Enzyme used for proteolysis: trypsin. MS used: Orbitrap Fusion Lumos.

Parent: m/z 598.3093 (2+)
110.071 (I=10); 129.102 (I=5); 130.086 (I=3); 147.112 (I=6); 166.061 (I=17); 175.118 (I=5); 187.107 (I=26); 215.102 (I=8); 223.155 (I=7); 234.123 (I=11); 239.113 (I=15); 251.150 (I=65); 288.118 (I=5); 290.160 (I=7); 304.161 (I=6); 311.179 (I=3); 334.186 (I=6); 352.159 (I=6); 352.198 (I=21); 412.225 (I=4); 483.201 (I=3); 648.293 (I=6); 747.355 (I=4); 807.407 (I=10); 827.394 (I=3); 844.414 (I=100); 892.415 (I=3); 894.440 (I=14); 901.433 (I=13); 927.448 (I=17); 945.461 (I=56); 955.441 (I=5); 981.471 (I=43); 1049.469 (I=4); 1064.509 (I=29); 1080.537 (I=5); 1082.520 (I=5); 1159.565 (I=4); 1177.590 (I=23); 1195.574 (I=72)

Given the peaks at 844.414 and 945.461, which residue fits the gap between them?
Spacing 101.047 -> threonine (T), residue mass 101.048.

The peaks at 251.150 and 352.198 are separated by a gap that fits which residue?
Observed 101.048, residue mass 101.048, matched to threonine (T).

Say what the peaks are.
- y_7, 844.414
- b_2, 251.150
- y_8, 945.461
- y_9-H2O, 1064.509
- internal VS, 187.107
- b_3, 352.198
- y_8-H2O, 927.448
- internal HT, 239.113
- immonium H, 110.071
- a_2, 223.155
- y_5, 648.293
- b_3-H2O, 334.186
- y_2, 304.161
- y_1, 175.118
- y_9, 1082.520
- y_6, 747.355
- y_7-NH3, 827.394

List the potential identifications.
IHTPVSQEER
P(correct): 99%
Other contenders: -

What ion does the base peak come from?
m/z 844.414, ion y_7, the last 7 residues (PVSQEER), charge 1+.

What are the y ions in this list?
y1, y2, y5, y6, y7, y8 and y9.

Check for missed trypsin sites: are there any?
It has none.

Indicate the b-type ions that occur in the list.
b2 and b3.